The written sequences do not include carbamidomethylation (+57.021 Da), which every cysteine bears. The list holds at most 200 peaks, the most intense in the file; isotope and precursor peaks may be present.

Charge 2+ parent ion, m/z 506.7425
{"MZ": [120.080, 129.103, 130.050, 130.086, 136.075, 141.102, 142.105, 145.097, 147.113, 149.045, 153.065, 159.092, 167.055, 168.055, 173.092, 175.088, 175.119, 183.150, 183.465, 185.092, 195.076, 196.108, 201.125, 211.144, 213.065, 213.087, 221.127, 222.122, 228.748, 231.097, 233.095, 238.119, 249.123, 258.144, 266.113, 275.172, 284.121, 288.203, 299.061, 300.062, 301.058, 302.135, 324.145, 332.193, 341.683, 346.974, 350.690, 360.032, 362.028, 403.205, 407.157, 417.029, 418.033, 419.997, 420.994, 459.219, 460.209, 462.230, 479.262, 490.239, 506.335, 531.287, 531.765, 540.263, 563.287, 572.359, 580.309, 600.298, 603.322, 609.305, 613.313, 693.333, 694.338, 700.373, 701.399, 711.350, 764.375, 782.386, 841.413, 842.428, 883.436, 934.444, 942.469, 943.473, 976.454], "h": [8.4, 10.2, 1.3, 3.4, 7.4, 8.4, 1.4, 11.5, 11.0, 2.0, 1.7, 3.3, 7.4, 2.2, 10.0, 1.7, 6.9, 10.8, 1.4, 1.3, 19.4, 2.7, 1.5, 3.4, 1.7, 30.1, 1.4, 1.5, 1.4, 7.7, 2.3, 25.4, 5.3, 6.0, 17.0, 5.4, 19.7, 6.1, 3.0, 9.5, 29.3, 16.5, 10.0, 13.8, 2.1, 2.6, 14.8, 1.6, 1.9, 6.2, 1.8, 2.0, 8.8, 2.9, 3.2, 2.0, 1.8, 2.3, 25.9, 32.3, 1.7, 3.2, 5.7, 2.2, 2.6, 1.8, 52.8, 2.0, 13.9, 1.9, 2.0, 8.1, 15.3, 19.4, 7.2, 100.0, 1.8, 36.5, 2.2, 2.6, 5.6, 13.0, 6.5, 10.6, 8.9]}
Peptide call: (+42.01)-STAMTFGQK (confidence 99%)
Modifications: acetylation on the N-terminus
Calculated monoisotopic mass: 1011.4695 Da
Error: +0.9 ppm
Matched intensity: 50%
Backbone bonds with an ion: 8 of 8
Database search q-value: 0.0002
Measured neutral mass: 1011.470 Da
Order taken from the database: none
Ions assigned: Imm-F = 120.080, y(1)-18 = 129.103, b(1) = 130.050, y(1)-17 = 130.086, TA-28 internal = 145.097, y(1) = 147.113, TA internal = 173.092, b(2)-18 = 213.087, TF-28 internal = 221.127, b(2) = 231.097, MT internal = 233.095, TF internal = 249.123, y(2)-17 = 258.144, y(2) = 275.172, b(3)-18 = 284.121, b(3) = 302.135, y(3) = 332.193, y(4)-17 = 462.230, y(4) = 479.262, y(5)-17 = 563.287, y(5) = 580.309, y(6)-18 = 693.333, y(6) = 711.350, y(7)-18 = 764.375, y(7) = 782.386, y(8) = 883.436

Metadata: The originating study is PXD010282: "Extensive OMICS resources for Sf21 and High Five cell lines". Species in the dataset: Spodoptera frugiperda and Trichoplusia ni. Sample details: strain: High Five; material: cells; extract: tryptic peptides, high pH reversed-phase prefractionated; method: MaxQuant Andromeda peak list, HCD FTMS. Protease: trypsin. Fragment peaks have been charge-reduced to 1+ wherever their charge could be determined.